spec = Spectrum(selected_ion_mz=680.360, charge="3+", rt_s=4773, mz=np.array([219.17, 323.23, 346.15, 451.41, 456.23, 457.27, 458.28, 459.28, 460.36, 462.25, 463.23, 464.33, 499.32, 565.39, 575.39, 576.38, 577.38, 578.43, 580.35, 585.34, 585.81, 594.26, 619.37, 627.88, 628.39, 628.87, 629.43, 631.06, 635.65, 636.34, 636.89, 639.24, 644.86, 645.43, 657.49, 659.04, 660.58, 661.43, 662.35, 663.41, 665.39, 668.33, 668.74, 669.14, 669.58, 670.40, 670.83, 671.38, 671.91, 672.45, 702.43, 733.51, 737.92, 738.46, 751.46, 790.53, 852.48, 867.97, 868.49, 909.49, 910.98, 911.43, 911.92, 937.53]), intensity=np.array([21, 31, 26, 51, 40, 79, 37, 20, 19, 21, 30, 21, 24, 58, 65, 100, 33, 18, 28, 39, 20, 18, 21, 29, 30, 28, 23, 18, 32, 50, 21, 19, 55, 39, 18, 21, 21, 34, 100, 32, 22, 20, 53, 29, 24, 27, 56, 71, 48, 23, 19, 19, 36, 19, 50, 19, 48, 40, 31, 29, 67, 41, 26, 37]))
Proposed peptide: (itraq8)-TGQAAGFSYTDANK(itraq8) (0.99)
Mods: an iTRAQ 8-plex tag on the N-terminus and an iTRAQ 8-plex tag on K14; Molecular formula: C75[13C]14H139N23[15N]2O29; Monoisotopic mass: 2038.0581 Da; Intensity explained: 30%; Backbone bonds with an ion: 10 of 13; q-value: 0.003; Observed mass: 2038.058 Da; Order not fixed by the main ion series: T1-G2, Q3-A4, S8-Y9
What each peak is: 451.41 [y1], 463.23 [b2], 565.39 [y2], 585.34 [b9-H2O++], 594.26 [b9++], 619.37 [y3-NH3], 636.34 [y3], 644.86 [b10++], 662.35 [b4], 663.41 [b4 13C], 702.43 [b11++], 733.51 [b5], 737.92 [b12++], 751.46 [y4], 790.53 [b6], 852.48 [y5], 937.53 [b7]

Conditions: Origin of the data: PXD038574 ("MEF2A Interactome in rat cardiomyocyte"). The sample was prepared from Rattus norvegicus. The sample: strain: Sprague Dawley; material: primary neonatal cardiomyocytes; treatment: anti-Flag immunoprecipitation; medium: DMEM/F12 with 10% fetal bovine serum; mixed conditions: 3 Flag-MEF2A transfected and 3 non-transfected control IPs. The proteins were cleaved with trypsin. Spectra were recorded on Orbitrap Fusion using CID fragmentation. The fragment scans are low resolution (about ±0.5 m/z).